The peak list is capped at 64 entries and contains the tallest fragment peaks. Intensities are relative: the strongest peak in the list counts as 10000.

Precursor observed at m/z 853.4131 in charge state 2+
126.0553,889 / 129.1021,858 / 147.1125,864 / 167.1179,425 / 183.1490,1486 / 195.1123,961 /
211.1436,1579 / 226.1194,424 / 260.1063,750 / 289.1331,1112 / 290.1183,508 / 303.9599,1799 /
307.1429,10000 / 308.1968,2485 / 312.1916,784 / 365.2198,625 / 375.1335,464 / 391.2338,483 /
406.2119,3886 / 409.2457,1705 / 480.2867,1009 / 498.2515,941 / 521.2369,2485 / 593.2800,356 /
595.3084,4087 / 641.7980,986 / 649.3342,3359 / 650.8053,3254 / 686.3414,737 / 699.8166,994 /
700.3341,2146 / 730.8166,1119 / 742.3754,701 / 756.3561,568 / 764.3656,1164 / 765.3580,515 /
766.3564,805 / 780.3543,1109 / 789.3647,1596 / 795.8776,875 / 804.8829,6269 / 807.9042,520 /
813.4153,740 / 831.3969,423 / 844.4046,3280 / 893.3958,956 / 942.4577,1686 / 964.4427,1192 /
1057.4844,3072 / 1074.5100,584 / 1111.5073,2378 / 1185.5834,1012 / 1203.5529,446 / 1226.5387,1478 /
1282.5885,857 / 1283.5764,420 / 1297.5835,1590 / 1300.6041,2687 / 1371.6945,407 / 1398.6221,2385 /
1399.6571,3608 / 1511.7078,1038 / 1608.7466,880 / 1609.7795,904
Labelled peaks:
147.1125 → y1
307.1429 → y2
406.2119 → y3
521.2369 → y4
649.3342 → y5
764.3656 → y6
893.3958 → y7
964.4427 → y8
1111.5073 → y9
1226.5387 → y10
1297.5835 → y11
1398.6221 → y12
699.8166 → y12++
1511.7078 → y13
756.3561 → y13++
1608.7466 → y14
804.8829 → y14++
195.1123 → b2
308.1968 → b3
409.2457 → b4
480.2867 → b5
595.3084 → b6
742.3754 → b7
813.4153 → b8
942.4577 → b9
1057.4844 → b10
1185.5834 → b11
1300.6041 → b12
650.8053 → b12++
1399.6571 → b13
700.3341 → b13++
780.3543 → b14++
129.1021 → y1-H2O
289.1331 → y2-H2O
290.1183 → y2-NH3
795.8776 → y14-H2O++
391.2338 → b4-H2O
1282.5885 → b12-H2O
1283.5764 → b12-NH3
641.7980 → b12-H2O++
167.1179 → a2
844.4046 → p-H2O++
183.1490 → internal PL-CO
211.1436 → internal PL
260.1063 → internal VC(cam)
312.1916 → internal PLT
375.1335 → internal DVC(cam)
Leading candidate: PPLTADFAEDKDVC(cam)K, 99%
Formula: C74H116N18O26S | Calculated mass: 1704.8029 Da | Precursor error: +5.1 ppm | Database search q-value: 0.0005 | Protein's organism: Bos taurus | Specificity: one end was not made by the enzyme | Residues the ladder does not order: none

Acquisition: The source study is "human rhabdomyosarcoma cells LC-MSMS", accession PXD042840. Sample species: Homo sapiens. Experimental condition: strain: RD cell line; EV-A71 strain H; material: cells; medium: DMEM with 2% FBS; treatment: EV-A71 infection + Pien Tze Huang; dose: 20 µg/mL Pien Tze Huang; MOI 0.01; time: 24 h. Digestion: trypsin. The spectra come from Q Exactive HF, and fragmentation was by HCD.